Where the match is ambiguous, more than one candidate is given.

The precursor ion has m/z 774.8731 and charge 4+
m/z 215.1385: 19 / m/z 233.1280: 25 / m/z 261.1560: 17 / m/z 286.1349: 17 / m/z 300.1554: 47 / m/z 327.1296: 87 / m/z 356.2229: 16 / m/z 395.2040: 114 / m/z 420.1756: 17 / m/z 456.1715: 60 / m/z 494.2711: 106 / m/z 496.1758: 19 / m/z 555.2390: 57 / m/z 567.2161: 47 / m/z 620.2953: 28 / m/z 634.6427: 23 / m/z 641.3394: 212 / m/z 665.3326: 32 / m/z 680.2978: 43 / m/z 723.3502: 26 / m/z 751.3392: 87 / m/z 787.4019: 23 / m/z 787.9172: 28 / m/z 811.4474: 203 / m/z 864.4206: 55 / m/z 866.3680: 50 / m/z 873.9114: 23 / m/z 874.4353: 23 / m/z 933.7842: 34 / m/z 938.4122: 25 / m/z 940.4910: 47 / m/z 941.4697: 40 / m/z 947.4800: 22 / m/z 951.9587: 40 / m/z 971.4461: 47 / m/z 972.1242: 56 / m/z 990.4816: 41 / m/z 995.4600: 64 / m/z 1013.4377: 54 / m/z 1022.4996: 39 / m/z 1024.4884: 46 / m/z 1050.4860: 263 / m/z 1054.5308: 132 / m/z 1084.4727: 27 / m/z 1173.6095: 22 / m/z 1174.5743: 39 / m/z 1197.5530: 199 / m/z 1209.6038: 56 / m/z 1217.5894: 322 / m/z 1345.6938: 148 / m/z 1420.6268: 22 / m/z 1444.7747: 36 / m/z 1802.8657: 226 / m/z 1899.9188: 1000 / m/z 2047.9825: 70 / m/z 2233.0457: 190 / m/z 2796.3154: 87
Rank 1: LADN(+0.98)GAHALGEFPGGDEVKYNEGIFVGYR (90%)
Modified residues: deamidation on N4 | Elemental formula: C139H202N36O45 | Calculated monoisotopic mass: 3095.4625 Da | Share of listed intensity explained: 76% | Bond coverage: 18 of 28 | Measured neutral mass: 3095.463 Da | Residues the ladder does not order: L1-A2, N4-H7, G10-E11, G14-D16, G23-I24, G27-R29
Interpreted peaks: {"y3": 395.2040, "y4": 494.2711, "y5": 641.3394, "y7": 811.4474, "y8": 940.4910, "y9": 1054.5308, "y10": 1217.5894, "y11": 1345.6938, "y12": 1444.7747, "y13 2+": 787.4019, "y16": 1802.8657, "y17": 1899.9188, "y20": 2233.0457, "y27 3+": 971.4461, "b3": 300.1554, "b7": 680.2978, "b8": 751.3392, "b9": 864.4206, "b11": 1050.4860, "b12": 1197.5530, "y17-H2O 2+": 941.4697, "int(PGGD)": 327.1296, "int(PGGDE)": 456.1715, "int(PGGDEV)": 555.2390}

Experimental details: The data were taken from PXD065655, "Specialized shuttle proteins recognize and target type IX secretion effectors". The sample derives from Flavobacterium johnsoniae. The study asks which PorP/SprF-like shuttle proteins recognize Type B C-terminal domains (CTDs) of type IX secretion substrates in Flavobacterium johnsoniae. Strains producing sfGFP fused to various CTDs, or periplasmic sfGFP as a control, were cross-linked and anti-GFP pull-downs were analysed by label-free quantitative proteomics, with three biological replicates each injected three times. Sample details: strain: CJ1827 (streptomycin-resistant derivative of ATCC 17061); material: cell lysate; medium: Casitone Yeast Extract (CYE); extract: anti-GFP co-immunoprecipitation after DSSO cross-linking. Peptides were generated by digestion with trypsin. What were the spectra measured on? Q Exactive Plus. The software merged each recognised isotope cluster into one peak at charge 1.